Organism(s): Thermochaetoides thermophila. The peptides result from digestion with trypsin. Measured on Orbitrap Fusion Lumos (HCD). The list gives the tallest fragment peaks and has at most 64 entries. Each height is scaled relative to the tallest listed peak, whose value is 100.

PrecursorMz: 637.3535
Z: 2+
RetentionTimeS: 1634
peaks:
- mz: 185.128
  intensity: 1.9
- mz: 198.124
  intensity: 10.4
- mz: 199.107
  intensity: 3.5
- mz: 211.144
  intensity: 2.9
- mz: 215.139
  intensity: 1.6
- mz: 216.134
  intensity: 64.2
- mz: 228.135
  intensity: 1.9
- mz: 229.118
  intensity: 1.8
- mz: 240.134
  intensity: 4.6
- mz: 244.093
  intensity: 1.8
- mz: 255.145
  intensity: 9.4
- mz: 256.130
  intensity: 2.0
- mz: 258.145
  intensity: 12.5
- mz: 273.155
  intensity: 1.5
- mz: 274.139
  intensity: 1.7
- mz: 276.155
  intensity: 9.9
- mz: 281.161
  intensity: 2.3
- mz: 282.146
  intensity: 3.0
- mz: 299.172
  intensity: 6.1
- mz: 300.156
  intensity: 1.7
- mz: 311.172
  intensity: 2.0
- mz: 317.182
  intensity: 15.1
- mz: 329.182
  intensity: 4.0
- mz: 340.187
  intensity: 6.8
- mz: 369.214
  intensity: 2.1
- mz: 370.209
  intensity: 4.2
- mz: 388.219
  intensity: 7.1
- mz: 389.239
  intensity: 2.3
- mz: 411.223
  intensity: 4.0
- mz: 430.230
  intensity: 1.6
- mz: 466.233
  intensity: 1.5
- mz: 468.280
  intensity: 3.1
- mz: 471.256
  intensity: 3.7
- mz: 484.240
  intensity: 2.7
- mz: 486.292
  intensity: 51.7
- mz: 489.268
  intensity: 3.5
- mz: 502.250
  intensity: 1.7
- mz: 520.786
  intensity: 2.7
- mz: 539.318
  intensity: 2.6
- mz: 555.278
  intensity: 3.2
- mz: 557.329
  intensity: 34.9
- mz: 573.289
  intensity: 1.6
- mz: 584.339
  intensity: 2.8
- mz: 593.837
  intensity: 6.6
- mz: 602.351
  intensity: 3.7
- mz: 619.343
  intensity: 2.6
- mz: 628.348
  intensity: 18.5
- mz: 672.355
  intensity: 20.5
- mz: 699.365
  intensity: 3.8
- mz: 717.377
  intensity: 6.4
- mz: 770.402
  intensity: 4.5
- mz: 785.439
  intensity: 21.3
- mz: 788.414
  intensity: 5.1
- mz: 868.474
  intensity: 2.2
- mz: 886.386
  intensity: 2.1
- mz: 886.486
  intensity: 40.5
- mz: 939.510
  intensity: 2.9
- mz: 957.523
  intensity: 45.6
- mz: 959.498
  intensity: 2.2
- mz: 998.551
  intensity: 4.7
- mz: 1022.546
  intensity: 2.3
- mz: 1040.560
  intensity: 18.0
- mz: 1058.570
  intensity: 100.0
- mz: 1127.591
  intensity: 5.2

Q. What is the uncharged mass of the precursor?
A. M = (m/z − 1.00728) × 2 = 1272.692 Da.

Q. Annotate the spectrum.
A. 276.155: y2 +EK, 389.239: y3 +L, 486.292: y4 +P, 557.329: y5 +A, 672.355: y6 +D, 785.439: y7 +L, 886.486: y8 +T, 957.523: y9 +A, 1058.570: y10 +T, 593.837: y11++ +K, 216.134: b2 +SK, 317.182: b3 +T, 388.219: b4 +A, 489.268: b5 +T, 602.351: b6 +L, 717.377: b7 +D, 788.414: b8 +A, 998.551: b10 +PL, 1127.591: b11 +E, 258.145: y2-H2O, 468.280: y4-H2O, 539.318: y5-H2O, 868.474: y8-H2O, 939.510: y9-H2O, 1040.560: y10-H2O, 520.786: y10-H2O++, 198.124: b2-H2O, 199.107: b2-NH3, 299.172: b3-H2O, 300.156: b3-NH3, 370.209: b4-H2O, 471.256: b5-H2O, 584.339: b6-H2O, 699.365: b7-H2O, 770.402: b8-H2O, 628.348: prec-H2O++, 211.144: internal PL, 215.139: internal TL, 229.118: internal LD, 256.130: internal TAT-H2O, 274.139: internal TAT, 340.187: internal PLE, 411.223: internal APLE

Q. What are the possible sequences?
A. SKTATLDAPLEK 99%

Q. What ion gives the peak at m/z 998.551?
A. It is b10 at m/z 998.551: the first 10 residues (SKTATLDAPL), charge 1+.